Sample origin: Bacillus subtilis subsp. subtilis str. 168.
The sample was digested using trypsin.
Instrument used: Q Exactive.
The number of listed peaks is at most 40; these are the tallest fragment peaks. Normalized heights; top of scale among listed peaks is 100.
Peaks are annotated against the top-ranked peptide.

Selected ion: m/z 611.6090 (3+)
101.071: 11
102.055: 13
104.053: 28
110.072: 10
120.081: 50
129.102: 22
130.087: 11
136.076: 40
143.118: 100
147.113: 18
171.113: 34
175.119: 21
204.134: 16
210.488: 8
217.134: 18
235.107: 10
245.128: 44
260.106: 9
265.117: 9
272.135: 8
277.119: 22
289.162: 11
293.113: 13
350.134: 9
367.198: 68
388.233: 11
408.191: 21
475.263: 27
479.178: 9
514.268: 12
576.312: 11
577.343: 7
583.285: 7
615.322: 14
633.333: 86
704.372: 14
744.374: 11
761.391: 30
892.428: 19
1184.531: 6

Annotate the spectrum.
175.12 [y1] | 289.16 [y2] | 388.23 [y3] | 475.26 [y4] | 576.31 [y5] | 633.33 [y6] | 761.39 [y7] | 892.43 [y8] | 1184.53 [y10] | 171.11 [b2] | 272.14 [y2-NH3] | 615.32 [y6-H2O] | 143.12 [a2] | 260.11 [internal MQ] | 265.12 [internal EY-CO] | 277.12 [internal FE] | 293.11 [internal EY] | 350.13 [internal SDF] | 479.18 [internal SDFE] | 101.07 [immonium Q] | 102.06 [immonium E] | 104.05 [immonium M] | 120.08 [immonium F] | 136.08 [immonium Y]

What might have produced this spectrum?
#1 AVSDFEYEMQGTSVNR, almost certain

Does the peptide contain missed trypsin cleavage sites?
There are none.